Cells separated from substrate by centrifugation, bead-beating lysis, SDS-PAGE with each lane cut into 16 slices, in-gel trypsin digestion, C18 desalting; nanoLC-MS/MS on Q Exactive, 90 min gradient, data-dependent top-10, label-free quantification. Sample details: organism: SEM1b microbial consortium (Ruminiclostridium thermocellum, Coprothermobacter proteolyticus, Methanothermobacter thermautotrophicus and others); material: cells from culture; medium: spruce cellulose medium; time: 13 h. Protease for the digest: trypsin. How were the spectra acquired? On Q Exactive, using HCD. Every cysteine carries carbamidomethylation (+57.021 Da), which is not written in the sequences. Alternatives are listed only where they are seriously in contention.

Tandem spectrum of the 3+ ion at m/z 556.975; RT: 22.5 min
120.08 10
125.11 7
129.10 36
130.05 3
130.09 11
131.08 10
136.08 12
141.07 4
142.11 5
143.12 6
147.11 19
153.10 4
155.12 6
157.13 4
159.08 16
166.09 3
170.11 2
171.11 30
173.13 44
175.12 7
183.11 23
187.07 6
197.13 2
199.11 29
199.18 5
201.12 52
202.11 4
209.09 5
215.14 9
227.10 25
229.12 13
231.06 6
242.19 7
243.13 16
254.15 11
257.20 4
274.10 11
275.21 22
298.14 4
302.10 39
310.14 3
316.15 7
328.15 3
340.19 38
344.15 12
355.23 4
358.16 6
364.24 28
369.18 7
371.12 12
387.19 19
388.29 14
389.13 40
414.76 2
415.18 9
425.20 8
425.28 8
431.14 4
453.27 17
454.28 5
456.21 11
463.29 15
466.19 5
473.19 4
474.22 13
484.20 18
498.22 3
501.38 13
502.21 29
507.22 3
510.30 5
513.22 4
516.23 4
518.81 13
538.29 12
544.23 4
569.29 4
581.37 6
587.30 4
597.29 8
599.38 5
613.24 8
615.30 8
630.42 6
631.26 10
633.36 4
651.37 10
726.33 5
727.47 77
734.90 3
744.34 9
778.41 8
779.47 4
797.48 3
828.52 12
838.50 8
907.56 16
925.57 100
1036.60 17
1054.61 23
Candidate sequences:
  LSADDIEPTPEIIKK - secure
Modified residues: none
Monoisotopic mass: 1667.8982 Da
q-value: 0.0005
Taxon: Acetivibrio thermocellus
Measured neutral mass: 1667.903 Da
Residues the ladder does not order: A3-D4
Annotated peaks: 147.11 [y1], 275.21 [y2], 388.29 [y3], 501.38 [y4], 630.42 [y5], 727.47 [y6], 364.24 [y6++], 828.52 [y7], 414.76 [y7++], 925.57 [y8], 463.29 [y8++], 1054.61 [y9], 734.90 [y13++], 778.41 [y14++], 201.12 [b2], 387.19 [b4], 502.21 [b5], 615.30 [b6], 744.34 [b7], 129.10 [y1-H2O], 130.09 [y1-NH3], 257.20 [y2-H2O], 355.23 [y6-H2O++], 907.56 [y8-H2O], 454.28 [y8-H2O++], 1036.60 [y9-H2O], 518.81 [y9-H2O++], 183.11 [b2-H2O], 254.15 [b3-H2O], 369.18 [b4-H2O], 484.20 [b5-H2O], 597.29 [b6-H2O], 726.33 [b7-H2O], 173.13 [a2], 474.22 [a5], 587.30 [a6], 131.08 [internal SA-CO], 141.07 [internal SA-H2O], 159.08 [internal SA], 171.11 [internal PT-CO], 187.07 [internal AD], 199.11 [internal PT], 209.09 [internal EP-H2O], 215.14 [internal IE-CO], 227.10 [internal EP], 229.12 [internal DI], 231.06 [internal DD], 242.19 [internal IK], 243.13 [internal IE], 274.10 [internal SAD], 302.10 [internal ADD], 310.14 [internal EPT-H2O], 328.15 [internal EPT], 340.19 [internal IEP], 344.15 [internal DDI], 358.16 [internal DIE], 389.13 [internal SADD], 415.18 [internal ADDI], 425.20 [internal EPTP], 453.27 [internal PEII], 473.19 [internal DDIE], 538.29 [internal PTPEI], 581.37 [internal PEIIK], 651.37 [internal PTPEII]